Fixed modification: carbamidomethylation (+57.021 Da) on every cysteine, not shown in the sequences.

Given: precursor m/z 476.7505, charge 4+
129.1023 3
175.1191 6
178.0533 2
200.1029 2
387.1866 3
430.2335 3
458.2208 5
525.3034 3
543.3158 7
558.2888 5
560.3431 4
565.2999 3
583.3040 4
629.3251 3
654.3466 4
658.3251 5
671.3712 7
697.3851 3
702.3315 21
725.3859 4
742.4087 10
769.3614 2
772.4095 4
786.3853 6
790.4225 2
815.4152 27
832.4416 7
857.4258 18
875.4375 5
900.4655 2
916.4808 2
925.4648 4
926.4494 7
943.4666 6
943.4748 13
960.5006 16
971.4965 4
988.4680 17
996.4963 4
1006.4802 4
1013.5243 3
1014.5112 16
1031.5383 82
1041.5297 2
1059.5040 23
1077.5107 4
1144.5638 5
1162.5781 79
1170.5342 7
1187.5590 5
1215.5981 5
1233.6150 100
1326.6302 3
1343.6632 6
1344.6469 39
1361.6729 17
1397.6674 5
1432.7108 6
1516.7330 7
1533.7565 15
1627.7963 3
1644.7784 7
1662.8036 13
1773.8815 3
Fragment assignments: 175.1191 [y1], 200.1029 [internal AQ], 525.3034 [b5-18], 543.3158 [b5], 654.3466 [b6-17], 671.3712 [b6], 702.3315 [y5-17], 725.3859 [b7-17], 742.4087 [b7], 815.4152 [y6-17], 832.4416 [y6], 943.4748 [y7-17], 960.5006 [y7], 1013.5243 [y8-18], 1014.5112 [y8-17], 1031.5383 [y8], 1144.5638 [y9-18], 1162.5781 [y9], 1215.5981 [y10-18], 1233.6150 [y10], 1343.6632 [y11-18], 1344.6469 [y11-17], 1361.6729 [y11], 1432.7108 [y12], 1516.7330 [y13-17], 1533.7565 [y13], 1644.7784 [y14-18], 1662.8036 [y14], 1773.8815 [y15-17]
Interpretation: IKETAQAMAQLSRWDR [99%]
Formula: C81H134N26O25S; Calculated monoisotopic mass: 1902.9734 Da; Precursor error: -0.3 ppm; Intensity explained: 74%; Bond coverage: 10 of 15; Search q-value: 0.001; Protein match: Exostosin-2 (EXT2, Q93063); Order not fixed by the main ion series: I1-K2, L11-D15

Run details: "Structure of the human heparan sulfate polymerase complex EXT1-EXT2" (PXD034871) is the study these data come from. Biological source: Homo sapiens. The sample: strain: FreeStyle 293-F; material: purified recombinant protein complex (EXT1-EXT2); genotype: co-expression of N-terminally truncated EXT1 and EXT2 (His-tagged, secreted); extract: in-gel trypsin digest. Digestion: trypsin. The mass spectrometer was Q Exactive.